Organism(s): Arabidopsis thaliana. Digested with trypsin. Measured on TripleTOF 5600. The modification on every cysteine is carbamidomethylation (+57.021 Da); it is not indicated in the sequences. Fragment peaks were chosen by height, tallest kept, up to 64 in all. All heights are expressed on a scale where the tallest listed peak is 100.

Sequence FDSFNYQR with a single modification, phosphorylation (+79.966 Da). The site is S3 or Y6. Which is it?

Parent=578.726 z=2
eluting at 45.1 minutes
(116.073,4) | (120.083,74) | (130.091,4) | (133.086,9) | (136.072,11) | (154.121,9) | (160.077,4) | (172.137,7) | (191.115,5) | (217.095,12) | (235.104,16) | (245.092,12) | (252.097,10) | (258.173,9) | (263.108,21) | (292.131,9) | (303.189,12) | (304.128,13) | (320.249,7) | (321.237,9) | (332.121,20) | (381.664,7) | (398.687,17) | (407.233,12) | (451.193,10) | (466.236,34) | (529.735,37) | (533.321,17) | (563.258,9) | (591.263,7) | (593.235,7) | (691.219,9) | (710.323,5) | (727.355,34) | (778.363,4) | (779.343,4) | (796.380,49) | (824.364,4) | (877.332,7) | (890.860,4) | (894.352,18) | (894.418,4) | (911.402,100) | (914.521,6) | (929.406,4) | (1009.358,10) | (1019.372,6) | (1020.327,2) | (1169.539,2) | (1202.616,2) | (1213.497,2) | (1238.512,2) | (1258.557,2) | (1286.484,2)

Putting the modification on S3 matches y3 at 466.236, b5 at 691.219 and y5 at 727.355; putting it on Y6 does not. The modified residue is S3: FDS(ph)FNYQR.

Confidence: secure
Peak annotations:
466.236 y3
727.355 y5
894.352 y6
1009.358 y7
691.219 b5
563.258 y4-NH3
710.323 y5-NH3
796.380 y6-H3PO4
877.332 y6-NH3
398.687 y6-H3PO4^2
911.402 y7-H3PO4
245.092 b2-H2O
332.121 b3-H3PO4
593.235 b5-H3PO4
235.104 a2
529.735 prec-H3PO4^2
292.131 int. YQ
120.083 imm(F)